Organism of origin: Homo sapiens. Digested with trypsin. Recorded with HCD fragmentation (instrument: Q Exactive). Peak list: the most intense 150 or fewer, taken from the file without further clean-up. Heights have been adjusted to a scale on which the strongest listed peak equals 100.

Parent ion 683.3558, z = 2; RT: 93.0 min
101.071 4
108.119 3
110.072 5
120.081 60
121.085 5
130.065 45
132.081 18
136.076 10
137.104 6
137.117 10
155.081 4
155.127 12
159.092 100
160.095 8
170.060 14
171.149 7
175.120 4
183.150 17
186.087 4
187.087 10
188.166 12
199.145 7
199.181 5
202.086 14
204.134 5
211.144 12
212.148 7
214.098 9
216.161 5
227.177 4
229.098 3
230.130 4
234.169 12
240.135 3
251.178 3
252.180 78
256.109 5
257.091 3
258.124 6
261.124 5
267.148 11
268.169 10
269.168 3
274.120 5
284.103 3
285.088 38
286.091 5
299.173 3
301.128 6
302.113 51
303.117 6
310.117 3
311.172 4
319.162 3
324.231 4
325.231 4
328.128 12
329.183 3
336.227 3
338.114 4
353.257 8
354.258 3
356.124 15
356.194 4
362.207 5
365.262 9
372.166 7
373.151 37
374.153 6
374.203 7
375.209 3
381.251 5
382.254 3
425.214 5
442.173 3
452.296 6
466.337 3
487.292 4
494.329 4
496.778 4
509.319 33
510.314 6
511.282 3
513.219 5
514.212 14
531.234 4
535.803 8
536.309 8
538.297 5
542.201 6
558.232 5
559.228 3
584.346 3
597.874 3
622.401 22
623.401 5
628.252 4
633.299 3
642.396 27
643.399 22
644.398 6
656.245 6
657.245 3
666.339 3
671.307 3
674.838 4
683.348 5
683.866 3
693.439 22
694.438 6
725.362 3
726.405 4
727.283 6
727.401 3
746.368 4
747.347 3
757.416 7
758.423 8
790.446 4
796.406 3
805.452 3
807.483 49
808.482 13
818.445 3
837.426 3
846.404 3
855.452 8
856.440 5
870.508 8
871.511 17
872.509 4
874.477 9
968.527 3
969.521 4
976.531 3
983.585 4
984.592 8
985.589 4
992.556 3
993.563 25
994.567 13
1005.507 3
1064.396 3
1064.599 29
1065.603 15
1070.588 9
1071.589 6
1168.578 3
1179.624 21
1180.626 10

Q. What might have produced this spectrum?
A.
#1 WDAWNALGSLPK[+8.0142] | secure, 99%

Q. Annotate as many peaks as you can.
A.
imm. W 159.092
y2 252.180
b2 302.113
y8 807.483
b3 373.151
y5 509.319
y10 1064.599
y9 993.563
y6 622.401
y7 693.439
y11 1179.624
int. LP-CO 183.150
y10 M+1 1065.603
y9 M+1 994.567
y8 M+1 808.482
y2-H2O 234.169
y1 155.127
int. LP 211.144
y1-H2O 137.117
y11 M+1 1180.626
y3 365.262
imm. W M+1 160.095
int. AWN 372.166
b5-NH3 656.245
b2 M+1 303.117
int. AW 258.124
y4 452.296
y7 M+1 694.438
b3 M+1 374.153
b6-NH3 727.283
int. WN 301.128
a2 274.120
y6 M+1 623.401
parent-NH3++ 674.838
int. AW-CO 230.130
int. NA 186.087
a4 531.234
int. NALG 356.194
b4 559.228
b5-NH3 M+1 657.245
y9-NH3 976.531
int. NAL 299.173
b2-H2O 284.103
int. ALGS 329.183

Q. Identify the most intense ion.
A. m/z 159.092 is identified as imm. W, representing the immonium ion of tryptophan.